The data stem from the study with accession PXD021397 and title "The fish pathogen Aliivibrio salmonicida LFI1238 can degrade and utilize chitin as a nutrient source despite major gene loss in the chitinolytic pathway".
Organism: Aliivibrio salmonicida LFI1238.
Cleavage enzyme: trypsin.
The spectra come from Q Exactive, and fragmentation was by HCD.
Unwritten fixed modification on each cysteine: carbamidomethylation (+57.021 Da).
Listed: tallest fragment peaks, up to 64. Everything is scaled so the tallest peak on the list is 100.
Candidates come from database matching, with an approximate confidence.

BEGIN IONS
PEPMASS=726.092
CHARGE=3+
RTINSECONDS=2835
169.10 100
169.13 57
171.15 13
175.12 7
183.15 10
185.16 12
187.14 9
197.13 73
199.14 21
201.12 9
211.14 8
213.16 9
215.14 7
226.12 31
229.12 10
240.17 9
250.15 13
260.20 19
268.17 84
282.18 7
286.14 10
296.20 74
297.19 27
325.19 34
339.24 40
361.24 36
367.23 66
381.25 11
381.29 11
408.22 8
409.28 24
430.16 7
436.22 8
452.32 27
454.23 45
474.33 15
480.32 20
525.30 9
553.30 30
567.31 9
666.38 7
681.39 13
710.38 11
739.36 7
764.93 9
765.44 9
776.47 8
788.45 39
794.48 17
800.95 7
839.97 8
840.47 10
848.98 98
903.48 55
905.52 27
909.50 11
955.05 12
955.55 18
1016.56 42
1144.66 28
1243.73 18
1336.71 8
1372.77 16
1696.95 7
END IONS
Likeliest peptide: APVVLPAGVEVKLN(deam)GQEITIK, firm
Mods: deamidation on N14
Elemental formula: C99H170N24O30
Matched intensity: 89%
Bond coverage: 14 of 20
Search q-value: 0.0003
Protein match: Large ribosomal subunit protein uL6 (rplF, B6EPU0)
Residues: 7-27
Taxon: Aliivibrio salmonicida
Observed mass: 2175.254 Da
Marked peaks:
169.10	b2
169.13	internal PV-CO
171.15	internal VV-CO
183.15	internal LP-CO
185.16	internal VL-CO
187.14	internal IT-CO
197.13	internal PV
199.14	internal VV
201.12	internal VE-CO
211.14	internal LP
213.16	internal VL
215.14	internal IT
226.12	internal PAG
229.12	internal VE
240.17	a3
250.15	b3-H2O
260.20	y2
268.17	b3
282.18	internal LPA
286.14	internal GVE
296.20	internal PVV
325.19	internal PAGV
339.24	a4
361.24	y3
367.23	b4
381.25	internal VLPA
409.28	internal PVVL
430.16	internal N(deam)GQE
452.32	a5
454.23	internal PAGVE
474.33	y4
480.32	b5
553.30	internal PAGVEV
764.93	y14²⁺
765.44	y14²⁺ 13C
788.45	y7
839.97	y16-H2O²⁺
840.47	y16-H2O²⁺ 13C
848.98	y16²⁺
903.48	y8
905.52	y17²⁺
955.05	y18²⁺
955.55	y18²⁺ 13C
1016.56	y9
1144.66	y10
1243.73	y11
1372.77	y12
1696.95	y16